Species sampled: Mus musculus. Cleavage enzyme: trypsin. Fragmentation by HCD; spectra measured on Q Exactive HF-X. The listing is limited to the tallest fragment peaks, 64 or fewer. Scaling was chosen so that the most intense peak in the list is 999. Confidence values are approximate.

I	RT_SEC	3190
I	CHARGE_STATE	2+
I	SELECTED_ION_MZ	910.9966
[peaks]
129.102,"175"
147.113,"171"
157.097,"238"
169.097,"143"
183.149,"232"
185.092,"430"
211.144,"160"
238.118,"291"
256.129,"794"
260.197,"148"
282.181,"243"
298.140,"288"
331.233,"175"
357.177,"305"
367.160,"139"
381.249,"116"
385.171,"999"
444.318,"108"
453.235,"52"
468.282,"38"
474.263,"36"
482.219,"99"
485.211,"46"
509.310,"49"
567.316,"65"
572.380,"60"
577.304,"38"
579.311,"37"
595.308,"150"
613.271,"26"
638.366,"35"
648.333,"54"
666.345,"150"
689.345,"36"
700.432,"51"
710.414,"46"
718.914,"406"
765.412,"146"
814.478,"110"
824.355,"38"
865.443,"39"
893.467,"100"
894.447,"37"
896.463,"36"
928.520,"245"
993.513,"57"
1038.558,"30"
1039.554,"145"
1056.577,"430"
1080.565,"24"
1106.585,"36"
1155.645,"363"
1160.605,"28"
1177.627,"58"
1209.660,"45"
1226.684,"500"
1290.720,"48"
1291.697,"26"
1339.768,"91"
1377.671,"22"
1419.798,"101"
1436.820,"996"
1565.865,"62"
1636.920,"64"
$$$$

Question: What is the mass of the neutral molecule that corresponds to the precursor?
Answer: The m/z less the proton mass (1.00728), all multiplied by 2, is 1819.979 Da.

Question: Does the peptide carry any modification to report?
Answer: No, nothing to report.

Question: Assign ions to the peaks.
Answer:
b4 385.171
y13 1436.820
b3 256.129
y11 1226.684
b2 185.092
y9 1056.577
y13²⁺ 718.914
y10 1155.645
a4 357.177
b3-H2O 238.118
int. PAE 298.140
y8 928.520
int. PIA 282.181
a2 157.097
int. PI-CO 183.149
y1-H2O 129.102
y3 331.233
y1 147.113
int. PI 211.144
b6 595.308
b7 666.345
y2 260.197
b8 765.412
y9-NH3 1039.554
int. PA 169.097
b4-H2O 367.160
int. PIAV 381.249
y7 814.478
y4 444.318
y13-NH3 1419.798
b9 893.467
b5 482.219
y12 1339.768
a6 567.316
y14 1565.865
y5 572.380
b7-H2O 648.333
y6 700.432
int. PIAVQ 509.310
int. QNNQ 485.211
y11-NH3 1209.660
int. PAEPIA 579.311
b13 1377.671

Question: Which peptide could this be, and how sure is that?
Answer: SPAEPIAVQNNQQLALK (confidence 0.99)